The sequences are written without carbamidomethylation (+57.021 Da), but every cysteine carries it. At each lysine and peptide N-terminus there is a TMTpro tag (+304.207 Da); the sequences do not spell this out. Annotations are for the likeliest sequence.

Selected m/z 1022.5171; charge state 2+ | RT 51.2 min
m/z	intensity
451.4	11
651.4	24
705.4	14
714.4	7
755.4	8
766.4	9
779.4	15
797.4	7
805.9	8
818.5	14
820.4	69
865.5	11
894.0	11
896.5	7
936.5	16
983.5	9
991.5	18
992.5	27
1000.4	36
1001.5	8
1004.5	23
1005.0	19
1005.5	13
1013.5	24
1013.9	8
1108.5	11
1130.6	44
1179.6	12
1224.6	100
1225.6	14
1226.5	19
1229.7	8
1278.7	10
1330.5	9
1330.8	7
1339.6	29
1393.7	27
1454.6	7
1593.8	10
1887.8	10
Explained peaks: {"y8": 818.5, "y12": 1224.6, "y13 +D": 1339.6, "y14 +D": 1454.6, "b3 +ERD": 705.4, "b4 +D": 820.4, "b8": 1226.5, "b11^2+ +VLA": 755.4, "b12-NH3 or y15-NH3": 1593.8, "p-H2O^2+": 1013.5, "y12 isotope": 1225.6}
First choice: ERDDGGYEVLATGTTR
Match probability: 0.90
Close rivals: none in contention
PTMs: only the fixed ones
Monoisotopic mass: 2043.0194 Da
Intensity explained: 42%
Backbone bonds with an ion: 5 of 15
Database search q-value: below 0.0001
Source protein: Uncharacterized protein, similar to the N-terminal domain of Lon protease (KY5_2035, A0A291Q6E1)
Residues: 102-117
Observed mass: 2043.020 Da
Order taken from the database: E1-R2, G5-E8, V9-A11, T12-R16

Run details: Source organism: Streptomyces formicae. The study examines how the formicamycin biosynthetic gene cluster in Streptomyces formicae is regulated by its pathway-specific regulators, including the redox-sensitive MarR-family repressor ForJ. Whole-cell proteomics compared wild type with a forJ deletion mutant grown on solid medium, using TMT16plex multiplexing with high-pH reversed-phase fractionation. Conditions of this sample: material: whole-cell biomass; medium: SFM agar; time: 5 days growth. Proteins were subjected to digestion with trypsin. Instrument and fragmentation method: Orbitrap Eclipse, CID. Expect fragment mass errors of up to 0.5 m/z.